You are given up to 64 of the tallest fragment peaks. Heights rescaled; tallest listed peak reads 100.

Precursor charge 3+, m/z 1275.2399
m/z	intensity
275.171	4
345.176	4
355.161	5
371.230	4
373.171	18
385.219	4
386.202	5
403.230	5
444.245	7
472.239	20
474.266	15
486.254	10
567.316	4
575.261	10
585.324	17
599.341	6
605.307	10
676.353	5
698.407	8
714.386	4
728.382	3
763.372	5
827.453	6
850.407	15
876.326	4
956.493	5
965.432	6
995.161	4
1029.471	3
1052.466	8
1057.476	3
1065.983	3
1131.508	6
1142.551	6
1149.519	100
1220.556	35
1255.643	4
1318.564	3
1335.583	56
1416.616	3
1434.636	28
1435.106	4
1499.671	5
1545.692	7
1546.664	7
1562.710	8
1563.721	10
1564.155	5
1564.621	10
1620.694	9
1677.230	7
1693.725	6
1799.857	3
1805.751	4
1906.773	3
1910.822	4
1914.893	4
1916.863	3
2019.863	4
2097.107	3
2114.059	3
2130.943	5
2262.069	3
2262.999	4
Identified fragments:
- y(11), 1149.519
- y(13), 1335.583
- y(12), 1220.556
- b(5), 472.239
- b(4), 373.171
- b(6), 585.324
- y(4), 474.266
- y(8), 850.407
- y(11)++, 575.261
- internal ELKD, 486.254
- y(5), 605.307
- y(15) isotope, 1563.721
- b(7), 698.407
- y(10), 1052.466
- y(15), 1562.710
- y(15)-NH3, 1545.692
- a(5), 444.245
- b(11), 1142.551
- b(8), 827.453
- b(21)++, 1131.508
- y(9), 965.432
- y(7), 763.372
- b(4)-H2O, 355.161
- y(3), 403.230
- b(20), 2130.943
- b(9), 956.493
- y(3)-NH3, 386.202
- b(18), 1914.893
- b(12), 1255.643
- internal ELK, 371.230
- y(3)-H2O, 385.219
- y(17)-NH3, 1805.751
- y(2), 275.171
- b(6)-H2O, 567.316
- a(4), 345.176
- b(17), 1799.857
- b(20)++, 1065.983
- b(20)-NH3++, 1057.476
- y(13)-NH3, 1318.564
Proposed sequence: VDTGVILEEGELKDDGEDSEMQVDAPSDSSAMAQQK [99%]
Molecular formula: C155H251N41O67S2 | Precursor mass error: +1.1 ppm | Explained intensity: 76% | Bonds covered: 23 of 35 | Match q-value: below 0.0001 | Species: Mus musculus | Measured neutral mass: 3822.698 Da | Stretches of unproven order: V1-G4, G10-E11, K13-E17, S19-E20, Q22-V23, S30-A31, Q35-K36

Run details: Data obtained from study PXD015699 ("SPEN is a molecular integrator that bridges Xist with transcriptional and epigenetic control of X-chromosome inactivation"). Origin (species): Mus musculus. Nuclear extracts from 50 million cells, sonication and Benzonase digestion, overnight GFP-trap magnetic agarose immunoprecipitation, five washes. Conditions of this sample: material: nuclear extract; extract: GFP-trap immunoprecipitate. The proteins underwent trypsin digestion. Acquisition: HCD on Q Exactive HF-X.